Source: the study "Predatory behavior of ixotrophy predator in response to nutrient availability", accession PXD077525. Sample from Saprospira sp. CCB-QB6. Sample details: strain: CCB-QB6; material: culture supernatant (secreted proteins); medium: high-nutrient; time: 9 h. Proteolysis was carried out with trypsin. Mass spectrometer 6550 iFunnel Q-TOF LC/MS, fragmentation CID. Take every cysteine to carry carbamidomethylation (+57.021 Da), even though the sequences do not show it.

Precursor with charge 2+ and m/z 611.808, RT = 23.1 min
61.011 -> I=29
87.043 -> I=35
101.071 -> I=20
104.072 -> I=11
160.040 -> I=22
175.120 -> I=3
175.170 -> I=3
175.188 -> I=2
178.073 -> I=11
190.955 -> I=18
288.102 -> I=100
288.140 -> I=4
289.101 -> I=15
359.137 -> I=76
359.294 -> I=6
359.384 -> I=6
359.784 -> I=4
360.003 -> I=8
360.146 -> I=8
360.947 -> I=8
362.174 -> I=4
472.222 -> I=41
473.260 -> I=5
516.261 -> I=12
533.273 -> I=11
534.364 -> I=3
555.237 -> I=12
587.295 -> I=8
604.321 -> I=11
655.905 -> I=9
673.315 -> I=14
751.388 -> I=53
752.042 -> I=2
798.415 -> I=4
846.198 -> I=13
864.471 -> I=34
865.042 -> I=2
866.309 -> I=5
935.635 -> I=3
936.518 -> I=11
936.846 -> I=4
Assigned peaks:
mz,ion
101.071,immonium Q
160.040,b(1)
175.120,y(1)
288.102,b(2)
359.137,b(3)
472.222,b(4)
516.261,y(5)-NH3
533.273,y(5)
587.295,y(6)-NH3
604.321,y(6)
673.315,b(6)-NH3
751.388,y(7)
864.471,y(8)
Suggested sequence: [Formyl]-MQALFAPGGFR, probability 90%
Elemental formula: C56H83N15O14S | Calculated mass: 1221.5965 Da | Share of listed intensity explained: 62%